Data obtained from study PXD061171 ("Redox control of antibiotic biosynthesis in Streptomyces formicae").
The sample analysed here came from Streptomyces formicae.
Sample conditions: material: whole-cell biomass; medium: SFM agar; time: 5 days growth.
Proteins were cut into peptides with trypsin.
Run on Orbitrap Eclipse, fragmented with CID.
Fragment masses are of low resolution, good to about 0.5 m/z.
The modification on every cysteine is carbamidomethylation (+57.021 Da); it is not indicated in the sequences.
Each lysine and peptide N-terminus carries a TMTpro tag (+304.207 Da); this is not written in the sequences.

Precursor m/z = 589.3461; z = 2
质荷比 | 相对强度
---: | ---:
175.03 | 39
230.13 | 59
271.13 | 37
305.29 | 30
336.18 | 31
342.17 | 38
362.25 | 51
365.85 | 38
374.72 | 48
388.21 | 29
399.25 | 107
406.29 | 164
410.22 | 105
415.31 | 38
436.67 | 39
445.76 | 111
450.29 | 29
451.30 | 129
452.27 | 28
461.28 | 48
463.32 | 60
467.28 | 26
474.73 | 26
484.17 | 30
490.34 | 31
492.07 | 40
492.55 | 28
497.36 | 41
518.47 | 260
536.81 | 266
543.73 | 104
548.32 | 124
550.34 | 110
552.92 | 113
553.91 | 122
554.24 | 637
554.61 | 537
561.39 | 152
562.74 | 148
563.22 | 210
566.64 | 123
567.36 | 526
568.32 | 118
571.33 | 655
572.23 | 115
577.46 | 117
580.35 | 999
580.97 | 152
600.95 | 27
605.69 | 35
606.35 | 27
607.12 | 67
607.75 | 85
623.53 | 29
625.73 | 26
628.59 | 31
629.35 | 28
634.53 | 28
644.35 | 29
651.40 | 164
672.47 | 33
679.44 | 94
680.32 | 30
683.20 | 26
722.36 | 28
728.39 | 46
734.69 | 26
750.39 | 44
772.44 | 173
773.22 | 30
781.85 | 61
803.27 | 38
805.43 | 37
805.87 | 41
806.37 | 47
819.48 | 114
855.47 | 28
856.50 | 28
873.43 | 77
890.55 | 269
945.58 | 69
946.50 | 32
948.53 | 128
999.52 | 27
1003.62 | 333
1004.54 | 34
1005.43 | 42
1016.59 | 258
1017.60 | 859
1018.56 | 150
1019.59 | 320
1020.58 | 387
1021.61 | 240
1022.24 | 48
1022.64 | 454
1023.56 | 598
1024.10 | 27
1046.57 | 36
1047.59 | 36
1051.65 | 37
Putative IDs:
* TGSTPAAIR - 0.99
Modifications: only the fixed ones | Chemical formula: C44[13C]7H89N13[15N]2O16 | Calculated mass: 1176.6787 Da | Mass error: -0.9 ppm | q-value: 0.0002 | Protein: Ribose ABC transport system, ATP-binding protein RbsA (KY5_7371c, A0A291QL01) | Position in protein: 323-331 | Species: Streptomyces formicae | Residues whose order the peaks leave open: P5-A6
Identified fragments: b1 = 406.29, b2 = 463.32, b3 = 550.34, precursor-H2O²⁺ = 580.35, b4 = 651.40, y8 = 772.44, b6 = 819.48, b7 = 890.55, b8 = 1003.62, b8 13C = 1004.54